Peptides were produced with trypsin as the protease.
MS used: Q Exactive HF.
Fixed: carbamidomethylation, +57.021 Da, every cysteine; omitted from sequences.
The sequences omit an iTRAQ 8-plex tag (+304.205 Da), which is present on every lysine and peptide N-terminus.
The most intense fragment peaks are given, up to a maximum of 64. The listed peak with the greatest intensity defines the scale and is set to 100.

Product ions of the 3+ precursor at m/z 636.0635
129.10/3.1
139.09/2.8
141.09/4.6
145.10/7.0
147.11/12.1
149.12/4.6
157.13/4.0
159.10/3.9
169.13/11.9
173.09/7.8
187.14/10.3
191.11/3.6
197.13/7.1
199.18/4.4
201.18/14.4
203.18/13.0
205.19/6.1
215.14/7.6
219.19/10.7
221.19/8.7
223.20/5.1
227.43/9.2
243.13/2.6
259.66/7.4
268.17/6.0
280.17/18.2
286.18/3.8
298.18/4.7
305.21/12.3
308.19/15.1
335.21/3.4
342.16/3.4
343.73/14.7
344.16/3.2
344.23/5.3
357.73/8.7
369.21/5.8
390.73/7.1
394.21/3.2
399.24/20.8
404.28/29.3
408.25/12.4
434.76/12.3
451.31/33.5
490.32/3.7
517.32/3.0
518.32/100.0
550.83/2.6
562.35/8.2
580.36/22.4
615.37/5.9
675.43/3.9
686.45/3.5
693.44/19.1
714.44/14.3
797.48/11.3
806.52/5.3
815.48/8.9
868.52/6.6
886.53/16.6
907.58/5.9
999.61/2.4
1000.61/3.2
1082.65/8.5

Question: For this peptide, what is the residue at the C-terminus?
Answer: K (lysine).

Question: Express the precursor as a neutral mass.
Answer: Result 1905.169 Da; calc: (m/z − 1.00728) × 3.

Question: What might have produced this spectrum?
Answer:
- VNPVTALTLLEK | 99%

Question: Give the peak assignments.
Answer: 173.09 is int(TA), 243.13 is int(LE), 305.21 is intact tag, 369.21 is int(PVTA), 404.28 is b1, 451.31 is y1, 490.32 is a2, 518.32 is b2, 562.35 is y2-H2O, 580.36 is y2, 615.37 is b3, 675.43 is y3-H2O, 686.45 is a4, 693.44 is y3, 714.44 is b4, 797.48 is b5-H2O, 806.52 is y4, 815.48 is b5, 868.52 is b6-H2O, 886.53 is b6, 907.58 is y5, 999.61 is b7, 1082.65 is b8-H2O

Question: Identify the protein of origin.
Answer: Exocyst complex subunit EXOC6/Sec15 C-terminal domain-containing protein (A0A8C2RX82), residues 595 to 606 (not unique: other genes encoding it, 3).

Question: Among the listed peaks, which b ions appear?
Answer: b1, b2, b3, b4, b5, b6 and b7.